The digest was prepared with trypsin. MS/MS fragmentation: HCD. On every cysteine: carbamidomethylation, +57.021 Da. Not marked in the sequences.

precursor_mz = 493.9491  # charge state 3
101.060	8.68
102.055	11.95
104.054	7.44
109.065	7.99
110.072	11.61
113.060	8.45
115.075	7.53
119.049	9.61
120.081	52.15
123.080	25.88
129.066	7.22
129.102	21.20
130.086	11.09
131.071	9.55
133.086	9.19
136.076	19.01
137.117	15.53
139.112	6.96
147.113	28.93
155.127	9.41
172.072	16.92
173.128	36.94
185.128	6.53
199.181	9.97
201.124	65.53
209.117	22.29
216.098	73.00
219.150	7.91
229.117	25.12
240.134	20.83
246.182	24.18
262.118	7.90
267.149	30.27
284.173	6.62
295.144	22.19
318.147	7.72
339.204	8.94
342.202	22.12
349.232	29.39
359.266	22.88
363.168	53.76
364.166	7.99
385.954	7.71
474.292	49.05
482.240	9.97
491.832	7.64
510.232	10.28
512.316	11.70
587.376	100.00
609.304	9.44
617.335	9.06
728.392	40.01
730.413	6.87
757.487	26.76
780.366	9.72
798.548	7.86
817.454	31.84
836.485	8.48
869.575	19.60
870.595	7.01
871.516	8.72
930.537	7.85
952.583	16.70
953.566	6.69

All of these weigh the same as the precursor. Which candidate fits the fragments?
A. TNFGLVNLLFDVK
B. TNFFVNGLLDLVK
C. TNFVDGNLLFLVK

B, peptide TNFFVNGLLDLVK. Count of matched b and y ions: 4 for A, 12 for B and 5 for C.

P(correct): 99%
Matched peaks:
| m/z | ion |
|---|---|
| 147.113 | y1 |
| 246.182 | y2 |
| 359.266 | y3 |
| 474.292 | y4 |
| 587.376 | y5 |
| 757.487 | y7 |
| 871.516 | y8 |
| 216.098 | b2 |
| 363.168 | b3 |
| 510.232 | b4 |
| 609.304 | b5 |
| 780.366 | b7 |
| 129.102 | y1-H2O |
| 130.086 | y1-NH3 |
| 952.583 | y9-H2O |
| 953.566 | y9-NH3 |
| 482.240 | a4 |
| 172.072 | int(NG) |
| 201.124 | int(LD-CO) |
| 229.117 | int(LD) |
| 262.118 | int(NF) |
| 267.149 | int(FF-CO) |
| 295.144 | int(FF) |
| 342.202 | int(LLD) |
| 120.081 | imm(F) |